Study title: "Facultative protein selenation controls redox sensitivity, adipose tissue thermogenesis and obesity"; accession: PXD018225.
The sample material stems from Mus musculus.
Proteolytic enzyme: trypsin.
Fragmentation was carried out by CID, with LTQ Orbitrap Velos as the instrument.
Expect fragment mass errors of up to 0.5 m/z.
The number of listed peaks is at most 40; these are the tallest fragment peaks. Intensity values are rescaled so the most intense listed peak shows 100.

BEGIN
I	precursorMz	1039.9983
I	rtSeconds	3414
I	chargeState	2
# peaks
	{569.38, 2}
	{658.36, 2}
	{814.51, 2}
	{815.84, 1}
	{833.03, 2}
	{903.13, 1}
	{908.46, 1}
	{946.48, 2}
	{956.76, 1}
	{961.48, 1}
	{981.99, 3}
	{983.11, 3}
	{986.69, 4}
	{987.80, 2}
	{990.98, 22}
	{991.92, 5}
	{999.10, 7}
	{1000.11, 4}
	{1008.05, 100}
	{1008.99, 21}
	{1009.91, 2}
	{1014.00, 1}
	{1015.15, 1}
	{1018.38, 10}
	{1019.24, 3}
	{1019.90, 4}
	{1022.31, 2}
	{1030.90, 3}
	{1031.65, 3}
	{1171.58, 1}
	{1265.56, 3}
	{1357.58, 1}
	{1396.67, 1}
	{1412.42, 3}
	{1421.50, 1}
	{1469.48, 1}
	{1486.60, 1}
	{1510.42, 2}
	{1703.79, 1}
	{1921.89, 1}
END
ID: [TMT6plex]-AVEEYSC[Nethylmaleimide]EFGSM[Oxidation]K[TMT6plex]
Probability correct: 75%
Measured neutral mass: 2077.982 Da
Peak annotations: 814.51 y5, 908.46 b6, 1030.90 precursor-H2O++, 1265.56 b8, 1412.42 b9, 1703.79 b12